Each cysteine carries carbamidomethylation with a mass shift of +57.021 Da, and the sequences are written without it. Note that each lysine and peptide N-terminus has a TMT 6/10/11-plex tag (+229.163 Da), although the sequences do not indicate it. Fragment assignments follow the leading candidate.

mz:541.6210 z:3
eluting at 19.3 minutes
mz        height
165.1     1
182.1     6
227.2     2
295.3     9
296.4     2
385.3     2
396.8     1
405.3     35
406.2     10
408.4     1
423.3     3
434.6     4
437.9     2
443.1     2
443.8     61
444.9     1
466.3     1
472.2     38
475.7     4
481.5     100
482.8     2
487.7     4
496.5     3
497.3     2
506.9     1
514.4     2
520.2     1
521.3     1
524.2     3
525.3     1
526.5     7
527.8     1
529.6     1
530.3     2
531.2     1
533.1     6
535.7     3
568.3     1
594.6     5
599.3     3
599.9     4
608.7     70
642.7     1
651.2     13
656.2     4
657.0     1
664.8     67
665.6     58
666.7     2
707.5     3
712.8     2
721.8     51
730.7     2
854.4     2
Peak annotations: 182.1: y1 +Y, 295.3: y2 +L, 514.4: b3 +LNG, 854.4: b6 +PQD, 608.7: b9(2+) +HSH, 664.8: b10(2+) +L, 443.8: b10(3+), 721.8: b11(2+) +L, 481.5: b11(3+), 599.3: b9-H2O(2+), 535.7: precursor-H2O(3+)
Likeliest peptide: LNGPQDHSHLLY [0.99]
Chemical formula: C70[13C]4H112N19[15N]O21
Calculated mass: 1621.8415 Da
Matched intensity: 61%
Cleavages seen: 5 of 11
Source protein: Catenin delta-1 (CTNND1, O60716)
Position in protein: 85-96
Protein's organism: Homo sapiens

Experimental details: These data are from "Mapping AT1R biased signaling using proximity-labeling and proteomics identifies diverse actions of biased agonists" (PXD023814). The sample derives from Homo sapiens. Protease for the digest: trypsin. Fragmentation method: CID. MS2 resolution: low (0.5 m/z tolerance).